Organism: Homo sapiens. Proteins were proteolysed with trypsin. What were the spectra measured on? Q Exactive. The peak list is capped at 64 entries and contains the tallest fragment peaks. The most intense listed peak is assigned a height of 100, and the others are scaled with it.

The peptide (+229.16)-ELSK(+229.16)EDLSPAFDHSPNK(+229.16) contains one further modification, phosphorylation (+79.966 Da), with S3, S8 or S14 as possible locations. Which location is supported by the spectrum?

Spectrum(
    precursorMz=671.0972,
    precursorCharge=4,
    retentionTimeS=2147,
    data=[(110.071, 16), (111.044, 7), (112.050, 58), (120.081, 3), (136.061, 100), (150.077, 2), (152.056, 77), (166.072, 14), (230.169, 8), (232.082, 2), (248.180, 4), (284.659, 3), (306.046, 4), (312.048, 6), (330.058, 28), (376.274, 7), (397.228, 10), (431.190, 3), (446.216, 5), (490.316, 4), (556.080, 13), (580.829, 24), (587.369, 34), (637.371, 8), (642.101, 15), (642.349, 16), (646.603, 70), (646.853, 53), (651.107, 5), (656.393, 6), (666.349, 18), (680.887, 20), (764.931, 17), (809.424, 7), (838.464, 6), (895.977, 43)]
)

Modification at S14 explains b(8)++ at 680.887, b(10)++ at 764.931 and b(12)++ at 895.977; modification at S8 does not. The ion evidence from b(6)++ at 580.829, b(8)++ at 680.887 and b(12)++ at 895.977 matches a modified S14 and not a modification on S3. It is on S14, making the peptide (+229.16)-ELSK(+229.16)EDLSPAFDHS(+79.97)PNK(+229.16).

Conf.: 99%
Peaks accounted for: 110.071 [imm H], 120.081 [imm F], 230.169 [whole tag], 376.274 [y(1)], 397.228 [y(5)-H3PO4++], 431.190 [int(PAFD)], 446.216 [y(5)++], 490.316 [y(2)], 580.829 [b(6)++], 587.369 [y(3)], 637.371 [b(7)++], 646.603 [prec-H3PO4++++], 646.853 [prec-H3PO4++++ isotope], 656.393 [y(4)-H3PO4], 680.887 [b(8)++], 764.931 [b(10)++], 838.464 [b(11)++], 895.977 [b(12)++]